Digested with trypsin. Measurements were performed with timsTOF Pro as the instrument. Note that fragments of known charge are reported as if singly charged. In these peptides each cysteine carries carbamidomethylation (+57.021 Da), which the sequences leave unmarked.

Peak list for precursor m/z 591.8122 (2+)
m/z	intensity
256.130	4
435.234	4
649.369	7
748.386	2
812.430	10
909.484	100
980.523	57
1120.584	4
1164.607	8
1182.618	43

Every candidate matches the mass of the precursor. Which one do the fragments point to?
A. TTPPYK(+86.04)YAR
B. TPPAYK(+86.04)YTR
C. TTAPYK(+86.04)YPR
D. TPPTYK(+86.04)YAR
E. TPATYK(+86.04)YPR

Final answer: C, TTAPYK(+86.04)YPR.

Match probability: 0.90
Peak annotations: 435.234 -> y3, 649.369 -> y4, 812.430 -> y5, 909.484 -> y6, 980.523 -> y7, 748.386 -> b6, 256.130 -> b3-H2O, 1182.618 -> precursor